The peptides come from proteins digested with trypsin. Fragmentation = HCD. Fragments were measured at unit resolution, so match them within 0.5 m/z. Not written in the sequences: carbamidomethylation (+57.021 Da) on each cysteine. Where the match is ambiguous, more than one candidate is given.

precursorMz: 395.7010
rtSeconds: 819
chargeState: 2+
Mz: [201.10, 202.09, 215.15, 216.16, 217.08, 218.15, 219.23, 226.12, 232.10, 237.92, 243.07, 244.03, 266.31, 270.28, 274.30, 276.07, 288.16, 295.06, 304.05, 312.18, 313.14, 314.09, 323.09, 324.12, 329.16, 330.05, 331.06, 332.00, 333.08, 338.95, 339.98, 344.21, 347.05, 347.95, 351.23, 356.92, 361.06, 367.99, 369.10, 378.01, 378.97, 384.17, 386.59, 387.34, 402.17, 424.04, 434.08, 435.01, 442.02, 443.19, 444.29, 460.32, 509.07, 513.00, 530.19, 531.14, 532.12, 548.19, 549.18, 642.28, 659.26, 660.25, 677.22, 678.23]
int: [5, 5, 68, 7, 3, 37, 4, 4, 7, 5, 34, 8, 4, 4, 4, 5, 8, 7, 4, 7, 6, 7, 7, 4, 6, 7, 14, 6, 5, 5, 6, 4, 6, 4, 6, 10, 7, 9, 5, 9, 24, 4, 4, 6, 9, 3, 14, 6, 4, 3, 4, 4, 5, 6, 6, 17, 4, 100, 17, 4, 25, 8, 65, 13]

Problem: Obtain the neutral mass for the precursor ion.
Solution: A neutral mass of 789.387 Da follows from (m/z − 1.00728) × 2.

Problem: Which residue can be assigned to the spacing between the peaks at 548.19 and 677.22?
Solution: The spacing comes out at 129.03. That corresponds to glutamate (E), residue mass 129.04.

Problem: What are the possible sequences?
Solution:
* LENSEAK - 0.95

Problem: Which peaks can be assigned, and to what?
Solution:
| m/z | ion |
|---|---|
| 201.10 | y2-NH3 |
| 215.15 | a2 |
| 218.15 | y2 |
| 243.07 | b2 |
| 347.05 | y3 |
| 434.08 | y4 |
| 435.01 | y4 13C |
| 530.19 | y5-H2O |
| 531.14 | y5-NH3 |
| 532.12 | y5-NH3 13C |
| 548.19 | y5 |
| 549.18 | y5 13C |
| 659.26 | y6-H2O |
| 677.22 | y6 |
| 678.23 | y6 13C |